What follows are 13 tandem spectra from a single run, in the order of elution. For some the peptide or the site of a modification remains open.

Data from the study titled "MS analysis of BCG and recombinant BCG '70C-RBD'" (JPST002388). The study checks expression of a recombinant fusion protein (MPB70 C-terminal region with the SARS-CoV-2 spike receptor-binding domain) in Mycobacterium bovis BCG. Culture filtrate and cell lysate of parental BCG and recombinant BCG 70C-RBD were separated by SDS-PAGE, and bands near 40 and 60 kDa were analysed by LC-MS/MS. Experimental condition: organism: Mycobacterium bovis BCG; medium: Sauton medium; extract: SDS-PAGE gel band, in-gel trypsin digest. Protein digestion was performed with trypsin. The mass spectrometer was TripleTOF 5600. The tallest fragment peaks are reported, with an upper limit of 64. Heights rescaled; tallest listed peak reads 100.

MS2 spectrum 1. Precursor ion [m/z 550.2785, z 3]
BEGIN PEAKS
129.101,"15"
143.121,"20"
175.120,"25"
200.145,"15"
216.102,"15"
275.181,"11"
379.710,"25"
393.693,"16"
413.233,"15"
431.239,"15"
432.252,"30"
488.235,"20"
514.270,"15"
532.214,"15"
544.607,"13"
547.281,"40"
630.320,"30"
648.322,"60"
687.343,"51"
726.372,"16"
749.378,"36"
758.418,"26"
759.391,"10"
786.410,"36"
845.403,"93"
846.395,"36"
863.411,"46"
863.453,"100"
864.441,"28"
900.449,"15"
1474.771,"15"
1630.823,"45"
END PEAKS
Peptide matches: no reliable match

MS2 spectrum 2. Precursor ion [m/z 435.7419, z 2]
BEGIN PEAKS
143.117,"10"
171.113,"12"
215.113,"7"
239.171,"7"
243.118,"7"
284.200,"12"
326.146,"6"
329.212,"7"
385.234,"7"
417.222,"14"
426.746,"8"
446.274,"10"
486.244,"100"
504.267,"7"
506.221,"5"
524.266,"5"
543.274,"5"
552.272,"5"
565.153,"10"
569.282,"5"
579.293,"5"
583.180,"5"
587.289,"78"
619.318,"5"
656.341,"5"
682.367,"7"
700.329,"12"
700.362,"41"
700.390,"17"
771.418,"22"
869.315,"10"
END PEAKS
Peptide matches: unknown

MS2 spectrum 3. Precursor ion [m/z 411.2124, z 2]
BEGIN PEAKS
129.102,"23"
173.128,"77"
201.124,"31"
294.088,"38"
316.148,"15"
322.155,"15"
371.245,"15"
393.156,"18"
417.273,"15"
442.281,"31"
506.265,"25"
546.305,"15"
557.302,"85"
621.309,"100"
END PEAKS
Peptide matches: unassigned

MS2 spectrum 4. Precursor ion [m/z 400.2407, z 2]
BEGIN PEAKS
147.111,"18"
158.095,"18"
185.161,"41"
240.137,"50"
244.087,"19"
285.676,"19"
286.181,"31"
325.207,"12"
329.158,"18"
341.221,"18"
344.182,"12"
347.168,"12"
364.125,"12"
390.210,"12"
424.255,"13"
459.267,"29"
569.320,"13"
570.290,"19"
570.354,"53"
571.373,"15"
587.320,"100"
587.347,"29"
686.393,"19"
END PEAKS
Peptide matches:
  IVQINGR	0.75
Fragment matches: y4 at 459.267, y5 at 587.320, y6 at 686.393, b3 at 341.221, y1-NH3 at 158.095, y3-NH3 at 329.158, y5-NH3 at 570.290

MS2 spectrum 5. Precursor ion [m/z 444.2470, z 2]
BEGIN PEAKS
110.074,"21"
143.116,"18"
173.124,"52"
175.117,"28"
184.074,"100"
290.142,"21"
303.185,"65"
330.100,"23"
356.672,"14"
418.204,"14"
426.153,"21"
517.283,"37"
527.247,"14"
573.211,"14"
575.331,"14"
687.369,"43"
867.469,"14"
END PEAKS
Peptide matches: not identified

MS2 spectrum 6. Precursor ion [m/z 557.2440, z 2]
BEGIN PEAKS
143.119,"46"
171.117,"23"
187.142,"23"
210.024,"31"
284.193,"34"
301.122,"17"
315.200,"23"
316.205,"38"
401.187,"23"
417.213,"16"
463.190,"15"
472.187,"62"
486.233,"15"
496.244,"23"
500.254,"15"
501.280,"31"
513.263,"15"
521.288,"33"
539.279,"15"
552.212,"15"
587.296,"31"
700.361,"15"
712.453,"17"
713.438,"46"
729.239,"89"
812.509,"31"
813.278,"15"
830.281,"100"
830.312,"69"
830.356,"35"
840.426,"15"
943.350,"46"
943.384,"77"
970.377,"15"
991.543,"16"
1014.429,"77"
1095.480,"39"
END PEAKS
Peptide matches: not identified

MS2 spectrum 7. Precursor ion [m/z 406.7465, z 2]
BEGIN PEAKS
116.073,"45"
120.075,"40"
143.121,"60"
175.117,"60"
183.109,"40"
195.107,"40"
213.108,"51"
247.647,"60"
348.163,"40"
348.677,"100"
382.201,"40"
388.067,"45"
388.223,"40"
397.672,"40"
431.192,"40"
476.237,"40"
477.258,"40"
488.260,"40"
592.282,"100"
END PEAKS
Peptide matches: no peptide assigned

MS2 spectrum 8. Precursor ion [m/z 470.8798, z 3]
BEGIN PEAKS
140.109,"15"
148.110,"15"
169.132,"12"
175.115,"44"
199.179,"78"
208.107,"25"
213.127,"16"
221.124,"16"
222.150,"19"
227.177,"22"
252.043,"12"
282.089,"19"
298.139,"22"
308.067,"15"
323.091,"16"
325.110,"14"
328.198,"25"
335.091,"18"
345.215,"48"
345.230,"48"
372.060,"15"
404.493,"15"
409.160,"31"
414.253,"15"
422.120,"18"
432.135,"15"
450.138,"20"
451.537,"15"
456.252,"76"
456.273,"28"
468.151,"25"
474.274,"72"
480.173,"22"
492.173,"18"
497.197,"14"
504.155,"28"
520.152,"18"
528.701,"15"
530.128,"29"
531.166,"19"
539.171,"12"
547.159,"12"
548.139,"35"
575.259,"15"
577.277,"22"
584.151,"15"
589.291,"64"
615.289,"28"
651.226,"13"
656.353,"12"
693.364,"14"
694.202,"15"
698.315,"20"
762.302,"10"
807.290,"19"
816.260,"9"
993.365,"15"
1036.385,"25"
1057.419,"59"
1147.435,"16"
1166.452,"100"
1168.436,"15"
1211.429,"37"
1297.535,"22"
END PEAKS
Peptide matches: no confident match

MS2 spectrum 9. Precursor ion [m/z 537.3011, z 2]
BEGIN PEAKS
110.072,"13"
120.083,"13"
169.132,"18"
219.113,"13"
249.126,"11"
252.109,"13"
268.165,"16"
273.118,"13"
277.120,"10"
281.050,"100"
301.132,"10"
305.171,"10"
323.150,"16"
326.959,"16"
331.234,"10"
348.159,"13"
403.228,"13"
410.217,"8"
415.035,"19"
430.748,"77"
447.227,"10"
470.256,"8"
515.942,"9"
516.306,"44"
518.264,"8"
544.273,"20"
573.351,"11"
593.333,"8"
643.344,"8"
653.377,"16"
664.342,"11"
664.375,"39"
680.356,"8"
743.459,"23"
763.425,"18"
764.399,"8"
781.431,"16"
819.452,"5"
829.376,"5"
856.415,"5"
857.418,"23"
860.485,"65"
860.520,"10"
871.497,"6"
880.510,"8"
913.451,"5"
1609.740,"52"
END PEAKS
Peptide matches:
  GGVPVAFEVAK	0.70
Fragment matches: y5 at 593.333, y6 at 664.375, y7 at 763.425, y8 at 860.485, y8^2+ at 430.748, PVA internal at 268.165, AFE internal at 348.159, VAFE internal at 447.227, PVAFEV internal at 643.344, immonium F at 120.083

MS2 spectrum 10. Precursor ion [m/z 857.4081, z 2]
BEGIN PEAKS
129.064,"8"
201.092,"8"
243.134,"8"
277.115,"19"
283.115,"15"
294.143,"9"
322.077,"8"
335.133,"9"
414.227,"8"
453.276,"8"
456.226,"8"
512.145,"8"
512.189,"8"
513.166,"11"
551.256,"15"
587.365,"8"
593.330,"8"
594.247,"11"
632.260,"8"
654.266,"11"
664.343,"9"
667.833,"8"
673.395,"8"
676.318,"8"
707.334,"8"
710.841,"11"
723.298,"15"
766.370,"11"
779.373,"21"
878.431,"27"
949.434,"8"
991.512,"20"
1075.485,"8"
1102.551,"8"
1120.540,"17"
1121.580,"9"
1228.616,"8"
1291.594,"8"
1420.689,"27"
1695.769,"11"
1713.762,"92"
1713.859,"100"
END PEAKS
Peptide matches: unassigned

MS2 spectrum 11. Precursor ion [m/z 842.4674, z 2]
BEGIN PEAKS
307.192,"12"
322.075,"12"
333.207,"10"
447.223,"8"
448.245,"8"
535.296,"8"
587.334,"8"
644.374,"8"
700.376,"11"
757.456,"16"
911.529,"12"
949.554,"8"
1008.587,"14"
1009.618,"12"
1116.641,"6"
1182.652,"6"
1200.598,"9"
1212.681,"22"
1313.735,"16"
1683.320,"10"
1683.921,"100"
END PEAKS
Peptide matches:
  AEGLTGGDILLLENIR	0.90
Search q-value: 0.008
Fragment matches: y5 at 644.374, y6 at 757.456, y11 at 1212.681, y12 at 1313.735, parent at 1683.921

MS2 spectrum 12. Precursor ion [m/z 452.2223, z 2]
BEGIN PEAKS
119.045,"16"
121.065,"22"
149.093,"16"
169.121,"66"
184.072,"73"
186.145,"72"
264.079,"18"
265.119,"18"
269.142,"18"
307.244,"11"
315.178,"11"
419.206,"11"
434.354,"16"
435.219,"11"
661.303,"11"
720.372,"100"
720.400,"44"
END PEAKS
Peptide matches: no peptide assigned

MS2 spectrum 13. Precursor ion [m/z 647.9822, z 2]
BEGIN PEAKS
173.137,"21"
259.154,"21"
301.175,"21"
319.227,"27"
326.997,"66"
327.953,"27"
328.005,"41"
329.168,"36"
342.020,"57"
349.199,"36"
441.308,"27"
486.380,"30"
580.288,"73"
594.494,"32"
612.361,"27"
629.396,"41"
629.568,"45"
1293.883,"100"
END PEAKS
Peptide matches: no confident match